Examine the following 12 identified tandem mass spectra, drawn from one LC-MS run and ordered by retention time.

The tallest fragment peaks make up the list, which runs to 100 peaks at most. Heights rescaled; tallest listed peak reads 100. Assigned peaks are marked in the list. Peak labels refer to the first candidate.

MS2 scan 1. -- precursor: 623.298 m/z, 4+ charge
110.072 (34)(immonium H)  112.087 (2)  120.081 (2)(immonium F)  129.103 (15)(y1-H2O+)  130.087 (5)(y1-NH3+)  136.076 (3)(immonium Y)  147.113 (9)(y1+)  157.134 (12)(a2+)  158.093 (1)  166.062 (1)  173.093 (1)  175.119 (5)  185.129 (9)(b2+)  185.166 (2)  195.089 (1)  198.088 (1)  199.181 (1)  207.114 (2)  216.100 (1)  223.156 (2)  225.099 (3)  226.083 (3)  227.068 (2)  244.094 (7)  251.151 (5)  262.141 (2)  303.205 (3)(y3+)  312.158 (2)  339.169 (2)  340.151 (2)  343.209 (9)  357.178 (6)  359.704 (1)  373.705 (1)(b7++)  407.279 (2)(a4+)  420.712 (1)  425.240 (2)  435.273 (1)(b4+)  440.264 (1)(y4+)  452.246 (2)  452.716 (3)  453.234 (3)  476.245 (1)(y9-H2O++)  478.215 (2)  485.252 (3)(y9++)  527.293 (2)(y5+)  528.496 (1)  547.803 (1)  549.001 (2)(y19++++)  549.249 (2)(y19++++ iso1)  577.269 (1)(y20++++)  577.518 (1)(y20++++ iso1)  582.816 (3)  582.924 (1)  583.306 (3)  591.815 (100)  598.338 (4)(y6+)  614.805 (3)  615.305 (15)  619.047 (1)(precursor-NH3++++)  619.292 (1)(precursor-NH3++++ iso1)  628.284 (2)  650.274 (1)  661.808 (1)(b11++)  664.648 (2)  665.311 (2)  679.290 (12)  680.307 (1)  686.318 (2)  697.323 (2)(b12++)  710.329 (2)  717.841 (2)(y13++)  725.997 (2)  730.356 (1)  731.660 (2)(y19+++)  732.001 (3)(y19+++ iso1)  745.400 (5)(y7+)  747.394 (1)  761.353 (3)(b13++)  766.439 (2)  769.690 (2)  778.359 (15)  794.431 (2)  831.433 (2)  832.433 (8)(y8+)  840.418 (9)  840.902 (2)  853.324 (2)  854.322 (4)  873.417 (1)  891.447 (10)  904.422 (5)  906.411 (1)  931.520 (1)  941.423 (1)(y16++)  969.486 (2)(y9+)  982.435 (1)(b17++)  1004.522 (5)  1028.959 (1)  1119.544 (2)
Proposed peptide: ALLHSSHM[Oxidation]YHEAQHSFASHGVK, probability 99%

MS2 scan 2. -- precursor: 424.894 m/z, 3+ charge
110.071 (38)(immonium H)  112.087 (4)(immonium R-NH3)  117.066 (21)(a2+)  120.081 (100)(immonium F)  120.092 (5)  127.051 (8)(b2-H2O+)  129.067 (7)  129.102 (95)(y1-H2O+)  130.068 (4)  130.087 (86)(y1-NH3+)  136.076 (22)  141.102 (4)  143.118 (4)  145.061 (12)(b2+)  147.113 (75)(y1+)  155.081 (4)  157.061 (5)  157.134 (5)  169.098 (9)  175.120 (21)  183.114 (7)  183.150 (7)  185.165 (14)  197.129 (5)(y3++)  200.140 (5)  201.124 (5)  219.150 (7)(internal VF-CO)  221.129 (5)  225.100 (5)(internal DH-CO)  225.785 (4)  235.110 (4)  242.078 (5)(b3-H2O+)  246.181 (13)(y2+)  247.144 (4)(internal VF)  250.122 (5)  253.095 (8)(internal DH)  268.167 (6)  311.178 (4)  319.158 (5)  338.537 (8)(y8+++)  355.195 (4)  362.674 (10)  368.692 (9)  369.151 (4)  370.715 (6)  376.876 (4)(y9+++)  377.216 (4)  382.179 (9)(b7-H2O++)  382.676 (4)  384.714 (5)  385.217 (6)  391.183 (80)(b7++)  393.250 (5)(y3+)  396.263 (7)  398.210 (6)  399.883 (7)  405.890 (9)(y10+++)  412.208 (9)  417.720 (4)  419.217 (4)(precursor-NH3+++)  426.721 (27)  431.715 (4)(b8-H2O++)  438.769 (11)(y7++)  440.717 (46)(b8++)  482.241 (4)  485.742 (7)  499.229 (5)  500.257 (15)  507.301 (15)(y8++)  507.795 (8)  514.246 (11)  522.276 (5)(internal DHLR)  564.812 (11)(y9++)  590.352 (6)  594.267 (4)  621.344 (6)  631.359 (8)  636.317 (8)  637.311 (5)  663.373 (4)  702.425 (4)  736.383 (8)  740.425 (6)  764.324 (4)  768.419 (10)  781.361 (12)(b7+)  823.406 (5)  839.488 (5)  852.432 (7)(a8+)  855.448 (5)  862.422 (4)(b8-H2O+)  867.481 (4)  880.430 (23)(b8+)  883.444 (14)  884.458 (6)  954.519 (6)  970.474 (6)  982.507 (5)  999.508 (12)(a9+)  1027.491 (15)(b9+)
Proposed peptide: GSDHLRDVFVK, probability 99%

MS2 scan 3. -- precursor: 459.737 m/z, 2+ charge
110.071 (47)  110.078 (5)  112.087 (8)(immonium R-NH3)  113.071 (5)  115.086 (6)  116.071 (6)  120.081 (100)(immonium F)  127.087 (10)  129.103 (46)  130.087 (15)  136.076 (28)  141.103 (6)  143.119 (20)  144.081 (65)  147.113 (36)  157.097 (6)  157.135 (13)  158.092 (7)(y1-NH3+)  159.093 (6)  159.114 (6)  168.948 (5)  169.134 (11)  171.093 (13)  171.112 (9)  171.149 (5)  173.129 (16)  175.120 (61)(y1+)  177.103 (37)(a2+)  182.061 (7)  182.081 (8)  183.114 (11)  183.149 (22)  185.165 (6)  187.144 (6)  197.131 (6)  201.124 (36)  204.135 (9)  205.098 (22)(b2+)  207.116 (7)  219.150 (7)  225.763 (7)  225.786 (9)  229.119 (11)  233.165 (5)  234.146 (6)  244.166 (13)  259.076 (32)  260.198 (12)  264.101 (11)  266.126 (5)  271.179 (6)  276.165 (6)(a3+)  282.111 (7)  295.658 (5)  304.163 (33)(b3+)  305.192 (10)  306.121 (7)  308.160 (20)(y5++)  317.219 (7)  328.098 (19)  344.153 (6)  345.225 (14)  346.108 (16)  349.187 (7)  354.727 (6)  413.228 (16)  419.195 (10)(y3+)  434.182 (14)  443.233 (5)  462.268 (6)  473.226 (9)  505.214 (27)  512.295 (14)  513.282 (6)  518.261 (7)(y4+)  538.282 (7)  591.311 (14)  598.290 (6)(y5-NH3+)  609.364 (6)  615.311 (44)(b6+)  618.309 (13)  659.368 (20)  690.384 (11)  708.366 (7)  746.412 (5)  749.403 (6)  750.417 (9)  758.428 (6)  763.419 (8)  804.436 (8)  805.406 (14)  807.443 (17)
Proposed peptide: GFVPVDER, probability 99%

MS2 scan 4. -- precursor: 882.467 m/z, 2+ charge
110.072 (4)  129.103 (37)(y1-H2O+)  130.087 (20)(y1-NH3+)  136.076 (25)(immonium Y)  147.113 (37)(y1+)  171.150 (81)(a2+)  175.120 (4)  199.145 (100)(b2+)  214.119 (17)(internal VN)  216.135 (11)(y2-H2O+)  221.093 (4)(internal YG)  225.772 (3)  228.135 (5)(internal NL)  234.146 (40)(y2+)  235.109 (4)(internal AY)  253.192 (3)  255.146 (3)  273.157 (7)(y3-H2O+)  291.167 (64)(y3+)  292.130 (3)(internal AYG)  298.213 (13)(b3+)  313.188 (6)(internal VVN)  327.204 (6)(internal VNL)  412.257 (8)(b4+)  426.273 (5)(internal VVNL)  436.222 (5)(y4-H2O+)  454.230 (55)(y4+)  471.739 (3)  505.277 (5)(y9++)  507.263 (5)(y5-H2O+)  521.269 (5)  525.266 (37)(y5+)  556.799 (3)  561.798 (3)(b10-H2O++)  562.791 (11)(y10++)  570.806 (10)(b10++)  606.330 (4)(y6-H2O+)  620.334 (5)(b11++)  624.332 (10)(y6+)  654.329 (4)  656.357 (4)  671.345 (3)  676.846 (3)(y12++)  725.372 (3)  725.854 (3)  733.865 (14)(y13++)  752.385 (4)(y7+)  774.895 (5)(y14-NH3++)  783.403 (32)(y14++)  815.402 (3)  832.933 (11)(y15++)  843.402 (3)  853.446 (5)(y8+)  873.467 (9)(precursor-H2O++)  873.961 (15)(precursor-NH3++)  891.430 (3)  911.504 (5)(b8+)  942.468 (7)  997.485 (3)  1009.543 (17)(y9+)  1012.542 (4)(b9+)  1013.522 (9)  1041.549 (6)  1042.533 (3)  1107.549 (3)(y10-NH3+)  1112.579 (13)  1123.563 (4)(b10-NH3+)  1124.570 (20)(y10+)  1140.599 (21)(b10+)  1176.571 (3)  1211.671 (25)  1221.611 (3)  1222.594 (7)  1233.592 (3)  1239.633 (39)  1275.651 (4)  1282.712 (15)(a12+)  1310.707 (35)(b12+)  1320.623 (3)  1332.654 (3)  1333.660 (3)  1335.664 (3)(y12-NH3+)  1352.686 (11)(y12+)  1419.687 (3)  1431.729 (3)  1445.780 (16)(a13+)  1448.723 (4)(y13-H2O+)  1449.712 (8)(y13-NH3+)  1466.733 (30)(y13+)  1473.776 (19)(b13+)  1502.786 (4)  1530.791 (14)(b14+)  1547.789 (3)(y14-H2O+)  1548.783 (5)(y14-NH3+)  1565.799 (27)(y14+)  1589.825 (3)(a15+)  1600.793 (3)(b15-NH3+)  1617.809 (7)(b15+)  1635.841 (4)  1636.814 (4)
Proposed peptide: VVVNLDDRTQVAYGSK, probability 99%

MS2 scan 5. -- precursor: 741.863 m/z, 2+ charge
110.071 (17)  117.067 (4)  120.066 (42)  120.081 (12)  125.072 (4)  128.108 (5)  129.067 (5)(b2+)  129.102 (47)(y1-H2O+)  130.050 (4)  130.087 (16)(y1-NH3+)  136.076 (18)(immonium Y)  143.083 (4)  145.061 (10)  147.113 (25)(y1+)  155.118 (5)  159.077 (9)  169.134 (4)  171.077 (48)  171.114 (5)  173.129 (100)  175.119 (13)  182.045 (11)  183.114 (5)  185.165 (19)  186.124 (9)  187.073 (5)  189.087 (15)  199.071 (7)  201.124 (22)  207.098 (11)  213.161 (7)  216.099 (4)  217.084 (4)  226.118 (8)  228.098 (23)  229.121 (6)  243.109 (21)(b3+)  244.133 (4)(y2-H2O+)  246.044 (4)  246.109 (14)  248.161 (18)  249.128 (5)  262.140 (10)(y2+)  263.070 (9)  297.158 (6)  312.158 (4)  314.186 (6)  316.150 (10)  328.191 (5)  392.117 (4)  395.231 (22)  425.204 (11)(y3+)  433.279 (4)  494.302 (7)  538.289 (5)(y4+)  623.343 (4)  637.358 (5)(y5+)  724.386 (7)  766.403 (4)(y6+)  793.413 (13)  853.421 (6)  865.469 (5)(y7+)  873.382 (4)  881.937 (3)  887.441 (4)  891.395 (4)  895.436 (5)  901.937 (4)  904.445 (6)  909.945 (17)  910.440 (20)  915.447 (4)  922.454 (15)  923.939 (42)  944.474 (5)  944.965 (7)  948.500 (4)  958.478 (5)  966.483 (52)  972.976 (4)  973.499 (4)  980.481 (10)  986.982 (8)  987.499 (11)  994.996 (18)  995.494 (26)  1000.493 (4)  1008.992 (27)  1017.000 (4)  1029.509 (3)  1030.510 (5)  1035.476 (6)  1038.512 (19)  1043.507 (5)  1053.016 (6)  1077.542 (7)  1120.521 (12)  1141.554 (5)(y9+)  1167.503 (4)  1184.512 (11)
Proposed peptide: AGNVEM[Oxidation]VEVIYDK, probability 90%

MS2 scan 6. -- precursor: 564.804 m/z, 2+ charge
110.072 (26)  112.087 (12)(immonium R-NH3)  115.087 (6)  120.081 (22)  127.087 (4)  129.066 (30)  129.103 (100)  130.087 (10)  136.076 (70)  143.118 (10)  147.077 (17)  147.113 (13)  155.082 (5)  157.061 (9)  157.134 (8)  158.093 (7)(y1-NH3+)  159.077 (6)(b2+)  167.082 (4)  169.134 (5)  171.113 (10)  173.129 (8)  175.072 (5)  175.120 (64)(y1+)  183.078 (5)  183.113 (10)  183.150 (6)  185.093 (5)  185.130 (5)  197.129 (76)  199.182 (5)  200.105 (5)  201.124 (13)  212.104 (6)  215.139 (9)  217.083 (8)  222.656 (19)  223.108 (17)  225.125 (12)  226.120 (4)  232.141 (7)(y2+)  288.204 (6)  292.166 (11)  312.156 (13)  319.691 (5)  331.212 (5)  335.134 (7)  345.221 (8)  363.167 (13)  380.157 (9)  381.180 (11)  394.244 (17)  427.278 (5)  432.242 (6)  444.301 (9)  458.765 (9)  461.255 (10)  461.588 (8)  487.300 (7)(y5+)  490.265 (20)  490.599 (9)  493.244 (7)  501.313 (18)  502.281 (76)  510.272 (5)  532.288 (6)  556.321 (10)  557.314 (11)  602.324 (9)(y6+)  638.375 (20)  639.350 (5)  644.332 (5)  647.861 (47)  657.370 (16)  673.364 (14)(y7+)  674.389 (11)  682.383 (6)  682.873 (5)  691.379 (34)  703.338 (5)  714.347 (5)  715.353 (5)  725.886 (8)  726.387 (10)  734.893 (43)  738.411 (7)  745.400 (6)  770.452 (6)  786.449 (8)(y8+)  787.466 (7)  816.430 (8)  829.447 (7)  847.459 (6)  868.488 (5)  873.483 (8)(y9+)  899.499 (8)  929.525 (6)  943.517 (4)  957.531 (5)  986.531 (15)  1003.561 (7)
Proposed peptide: TGPSLADAALGR, probability 90%

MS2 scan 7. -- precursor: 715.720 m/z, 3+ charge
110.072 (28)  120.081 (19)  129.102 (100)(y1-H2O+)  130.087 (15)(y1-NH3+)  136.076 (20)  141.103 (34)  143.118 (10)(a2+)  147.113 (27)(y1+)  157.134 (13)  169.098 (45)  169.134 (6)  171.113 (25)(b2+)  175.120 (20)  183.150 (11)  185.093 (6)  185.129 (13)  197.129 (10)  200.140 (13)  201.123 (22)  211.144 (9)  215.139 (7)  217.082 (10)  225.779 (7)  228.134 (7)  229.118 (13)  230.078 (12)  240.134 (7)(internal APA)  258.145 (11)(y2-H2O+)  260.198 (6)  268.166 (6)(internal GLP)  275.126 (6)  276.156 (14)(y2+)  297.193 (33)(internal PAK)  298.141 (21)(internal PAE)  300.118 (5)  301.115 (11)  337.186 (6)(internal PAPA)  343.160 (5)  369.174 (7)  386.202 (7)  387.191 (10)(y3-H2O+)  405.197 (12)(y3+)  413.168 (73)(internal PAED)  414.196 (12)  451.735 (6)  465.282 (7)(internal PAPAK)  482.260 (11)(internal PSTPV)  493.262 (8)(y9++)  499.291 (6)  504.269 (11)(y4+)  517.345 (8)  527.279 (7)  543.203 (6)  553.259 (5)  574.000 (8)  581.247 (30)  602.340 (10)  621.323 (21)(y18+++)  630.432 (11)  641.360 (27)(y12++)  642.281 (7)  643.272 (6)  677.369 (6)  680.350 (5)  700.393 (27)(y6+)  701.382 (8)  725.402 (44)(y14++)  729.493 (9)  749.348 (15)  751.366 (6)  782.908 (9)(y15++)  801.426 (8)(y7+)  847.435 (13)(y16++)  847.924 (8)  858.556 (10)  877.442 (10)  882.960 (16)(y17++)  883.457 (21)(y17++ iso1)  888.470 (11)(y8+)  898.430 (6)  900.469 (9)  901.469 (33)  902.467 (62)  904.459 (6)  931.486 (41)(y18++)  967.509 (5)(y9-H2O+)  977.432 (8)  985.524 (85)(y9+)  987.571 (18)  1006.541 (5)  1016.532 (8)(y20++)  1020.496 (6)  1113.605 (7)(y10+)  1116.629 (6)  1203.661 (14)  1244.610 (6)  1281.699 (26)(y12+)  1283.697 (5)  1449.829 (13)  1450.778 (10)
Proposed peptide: LGLPAEDPAPAKPSTPVVEEK, probability 99%

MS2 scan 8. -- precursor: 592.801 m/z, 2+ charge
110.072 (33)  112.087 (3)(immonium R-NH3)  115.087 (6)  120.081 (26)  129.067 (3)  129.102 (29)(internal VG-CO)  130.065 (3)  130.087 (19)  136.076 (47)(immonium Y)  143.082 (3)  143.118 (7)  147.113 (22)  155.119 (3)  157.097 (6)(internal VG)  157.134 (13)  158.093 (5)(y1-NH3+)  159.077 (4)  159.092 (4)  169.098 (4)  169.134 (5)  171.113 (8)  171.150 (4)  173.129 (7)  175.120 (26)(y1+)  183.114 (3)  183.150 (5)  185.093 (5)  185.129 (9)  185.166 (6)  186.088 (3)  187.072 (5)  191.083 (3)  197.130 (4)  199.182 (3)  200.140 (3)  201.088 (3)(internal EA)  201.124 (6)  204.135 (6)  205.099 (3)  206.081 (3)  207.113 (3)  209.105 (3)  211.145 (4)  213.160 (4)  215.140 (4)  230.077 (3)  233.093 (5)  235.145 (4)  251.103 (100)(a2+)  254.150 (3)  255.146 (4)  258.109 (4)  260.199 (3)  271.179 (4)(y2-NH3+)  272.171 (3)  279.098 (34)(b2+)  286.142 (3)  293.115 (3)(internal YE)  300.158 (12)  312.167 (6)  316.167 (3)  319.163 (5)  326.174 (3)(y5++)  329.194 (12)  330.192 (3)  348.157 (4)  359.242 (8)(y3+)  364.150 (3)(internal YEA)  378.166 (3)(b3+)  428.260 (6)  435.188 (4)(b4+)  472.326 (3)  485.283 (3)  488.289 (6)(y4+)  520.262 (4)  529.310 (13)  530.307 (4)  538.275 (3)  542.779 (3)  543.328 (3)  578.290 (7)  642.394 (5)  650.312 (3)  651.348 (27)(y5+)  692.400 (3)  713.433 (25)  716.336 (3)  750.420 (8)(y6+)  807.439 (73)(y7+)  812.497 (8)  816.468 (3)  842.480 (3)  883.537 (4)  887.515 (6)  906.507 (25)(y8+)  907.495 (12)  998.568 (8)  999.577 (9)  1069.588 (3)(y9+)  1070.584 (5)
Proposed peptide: DYVGVYEAIR, probability 99%
Further peaks fit a co-eluting peptide: LADAVGLTLGPR, charge 2, m/z 591.85; its peaks: 185.129 is b2+; 272.171 is y2+; 300.158 is b3+; 329.194 is y3+; 543.328 is y5+; 713.433 is y7+; 812.497 is y8+; 883.537 is y9+; 998.568 is y10+

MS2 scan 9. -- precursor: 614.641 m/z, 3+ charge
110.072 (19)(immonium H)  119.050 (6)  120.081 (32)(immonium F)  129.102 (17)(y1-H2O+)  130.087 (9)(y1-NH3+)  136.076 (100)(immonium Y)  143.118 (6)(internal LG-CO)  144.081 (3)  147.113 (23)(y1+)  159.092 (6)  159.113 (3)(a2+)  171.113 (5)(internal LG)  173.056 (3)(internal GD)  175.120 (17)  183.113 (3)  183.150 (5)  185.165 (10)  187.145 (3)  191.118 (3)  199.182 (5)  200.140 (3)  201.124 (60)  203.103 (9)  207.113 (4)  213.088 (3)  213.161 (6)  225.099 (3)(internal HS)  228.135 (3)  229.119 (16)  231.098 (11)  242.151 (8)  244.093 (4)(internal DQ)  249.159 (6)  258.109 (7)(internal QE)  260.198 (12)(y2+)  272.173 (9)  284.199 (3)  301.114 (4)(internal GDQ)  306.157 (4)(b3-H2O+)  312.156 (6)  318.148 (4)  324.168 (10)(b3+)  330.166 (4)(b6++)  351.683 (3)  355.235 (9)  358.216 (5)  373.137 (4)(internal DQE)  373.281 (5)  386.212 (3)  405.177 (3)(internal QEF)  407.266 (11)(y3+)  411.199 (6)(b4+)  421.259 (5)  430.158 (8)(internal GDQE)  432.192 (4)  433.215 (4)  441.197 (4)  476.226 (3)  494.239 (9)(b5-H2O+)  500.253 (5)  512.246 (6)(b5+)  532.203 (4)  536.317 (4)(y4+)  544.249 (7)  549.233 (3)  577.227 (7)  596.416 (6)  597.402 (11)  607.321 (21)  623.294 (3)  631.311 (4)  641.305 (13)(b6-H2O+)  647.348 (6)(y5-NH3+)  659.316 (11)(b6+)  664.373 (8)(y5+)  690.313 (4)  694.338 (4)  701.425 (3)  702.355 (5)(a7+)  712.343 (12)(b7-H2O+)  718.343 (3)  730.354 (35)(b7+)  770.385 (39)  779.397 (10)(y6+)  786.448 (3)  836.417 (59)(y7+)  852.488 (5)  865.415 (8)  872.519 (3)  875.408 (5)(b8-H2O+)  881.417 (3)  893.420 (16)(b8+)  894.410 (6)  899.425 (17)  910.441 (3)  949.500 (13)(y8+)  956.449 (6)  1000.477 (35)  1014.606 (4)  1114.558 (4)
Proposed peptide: SVHSTFAYLGDQEFLK, probability 99%

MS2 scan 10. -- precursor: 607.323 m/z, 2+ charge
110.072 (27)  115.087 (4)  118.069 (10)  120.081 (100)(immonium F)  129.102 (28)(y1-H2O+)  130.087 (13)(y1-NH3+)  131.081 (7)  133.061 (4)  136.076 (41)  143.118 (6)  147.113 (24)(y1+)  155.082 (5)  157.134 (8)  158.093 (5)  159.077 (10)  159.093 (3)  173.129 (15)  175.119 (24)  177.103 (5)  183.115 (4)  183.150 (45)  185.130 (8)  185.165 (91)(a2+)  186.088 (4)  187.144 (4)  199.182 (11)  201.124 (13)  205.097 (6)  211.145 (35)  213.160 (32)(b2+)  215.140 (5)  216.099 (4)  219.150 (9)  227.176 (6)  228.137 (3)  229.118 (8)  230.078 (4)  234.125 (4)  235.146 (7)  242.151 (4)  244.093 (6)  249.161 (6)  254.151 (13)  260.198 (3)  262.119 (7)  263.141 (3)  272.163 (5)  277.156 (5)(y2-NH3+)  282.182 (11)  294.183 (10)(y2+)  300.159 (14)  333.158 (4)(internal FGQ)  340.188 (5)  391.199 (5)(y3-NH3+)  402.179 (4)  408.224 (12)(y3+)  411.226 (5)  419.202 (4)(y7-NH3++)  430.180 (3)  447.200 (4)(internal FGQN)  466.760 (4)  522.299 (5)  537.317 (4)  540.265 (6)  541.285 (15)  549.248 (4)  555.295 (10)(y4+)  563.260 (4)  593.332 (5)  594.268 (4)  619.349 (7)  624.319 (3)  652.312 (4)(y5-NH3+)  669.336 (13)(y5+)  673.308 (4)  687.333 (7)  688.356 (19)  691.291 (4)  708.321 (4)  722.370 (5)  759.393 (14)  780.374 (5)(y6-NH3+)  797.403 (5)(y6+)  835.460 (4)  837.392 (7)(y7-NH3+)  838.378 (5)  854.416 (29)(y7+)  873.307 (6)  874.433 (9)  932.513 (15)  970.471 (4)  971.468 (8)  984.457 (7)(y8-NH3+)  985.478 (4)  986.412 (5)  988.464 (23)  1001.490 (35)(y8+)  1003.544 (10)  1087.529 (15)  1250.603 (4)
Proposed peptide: LVFGQNFNFK, probability 99%

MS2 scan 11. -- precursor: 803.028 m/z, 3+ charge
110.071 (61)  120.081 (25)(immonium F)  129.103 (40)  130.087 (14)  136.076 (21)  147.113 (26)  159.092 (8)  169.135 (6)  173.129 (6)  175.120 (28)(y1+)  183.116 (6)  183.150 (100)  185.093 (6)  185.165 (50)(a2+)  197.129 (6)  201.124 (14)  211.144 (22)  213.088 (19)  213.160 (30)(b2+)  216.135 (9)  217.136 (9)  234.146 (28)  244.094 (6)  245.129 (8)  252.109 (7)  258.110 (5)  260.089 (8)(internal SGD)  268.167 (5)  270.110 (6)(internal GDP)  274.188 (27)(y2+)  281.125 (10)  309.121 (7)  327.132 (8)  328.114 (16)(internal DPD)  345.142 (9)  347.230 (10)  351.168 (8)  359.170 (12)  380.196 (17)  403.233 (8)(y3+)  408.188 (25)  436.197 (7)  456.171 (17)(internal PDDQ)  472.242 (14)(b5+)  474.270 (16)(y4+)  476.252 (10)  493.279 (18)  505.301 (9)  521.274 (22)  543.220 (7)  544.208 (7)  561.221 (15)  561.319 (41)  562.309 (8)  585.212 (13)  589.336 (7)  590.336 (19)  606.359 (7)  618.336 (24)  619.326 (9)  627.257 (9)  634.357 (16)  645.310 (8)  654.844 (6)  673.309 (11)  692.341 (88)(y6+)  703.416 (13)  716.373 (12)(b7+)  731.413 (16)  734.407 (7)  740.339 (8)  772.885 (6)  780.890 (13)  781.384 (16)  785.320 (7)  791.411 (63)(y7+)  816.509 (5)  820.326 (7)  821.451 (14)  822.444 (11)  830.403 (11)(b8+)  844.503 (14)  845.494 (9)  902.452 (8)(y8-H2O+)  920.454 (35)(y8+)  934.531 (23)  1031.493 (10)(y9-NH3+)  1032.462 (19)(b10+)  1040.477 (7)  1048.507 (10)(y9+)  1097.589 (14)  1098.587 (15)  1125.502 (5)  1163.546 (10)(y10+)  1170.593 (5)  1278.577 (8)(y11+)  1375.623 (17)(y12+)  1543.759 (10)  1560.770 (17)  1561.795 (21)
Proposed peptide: VISGDPFNSDPDDQEVMSAEVR, probability 99%

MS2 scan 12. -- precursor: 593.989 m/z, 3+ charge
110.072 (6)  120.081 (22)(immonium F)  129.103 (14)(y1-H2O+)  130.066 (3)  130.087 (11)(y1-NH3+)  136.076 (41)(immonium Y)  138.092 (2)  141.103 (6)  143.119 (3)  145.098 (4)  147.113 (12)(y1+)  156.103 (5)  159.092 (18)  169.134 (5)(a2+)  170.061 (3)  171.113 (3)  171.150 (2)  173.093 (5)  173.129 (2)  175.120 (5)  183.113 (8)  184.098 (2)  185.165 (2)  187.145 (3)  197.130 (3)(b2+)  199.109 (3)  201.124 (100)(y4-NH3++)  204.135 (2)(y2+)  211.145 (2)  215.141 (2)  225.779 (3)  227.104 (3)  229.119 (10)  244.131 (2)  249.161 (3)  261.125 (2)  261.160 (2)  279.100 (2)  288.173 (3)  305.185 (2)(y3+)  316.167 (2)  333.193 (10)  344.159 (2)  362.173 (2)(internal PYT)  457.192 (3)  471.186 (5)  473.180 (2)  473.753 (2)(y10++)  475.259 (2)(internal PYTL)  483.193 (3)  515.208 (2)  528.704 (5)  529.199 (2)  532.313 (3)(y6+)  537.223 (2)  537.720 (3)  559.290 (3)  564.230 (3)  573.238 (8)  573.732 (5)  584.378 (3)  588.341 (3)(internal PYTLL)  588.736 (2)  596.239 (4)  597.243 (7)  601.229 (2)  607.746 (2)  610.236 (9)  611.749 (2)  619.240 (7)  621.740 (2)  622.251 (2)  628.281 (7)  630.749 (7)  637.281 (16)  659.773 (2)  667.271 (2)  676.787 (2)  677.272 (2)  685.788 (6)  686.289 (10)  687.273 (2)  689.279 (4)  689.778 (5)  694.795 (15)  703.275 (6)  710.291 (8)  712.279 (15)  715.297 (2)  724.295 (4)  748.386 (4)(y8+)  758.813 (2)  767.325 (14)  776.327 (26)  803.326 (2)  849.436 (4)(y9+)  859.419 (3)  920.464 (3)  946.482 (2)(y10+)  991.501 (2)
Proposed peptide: VPYTLLFPTSEGGLTGK, probability 98%

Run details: Digestion protease: trypsin. Peptides were fragmented with HCD.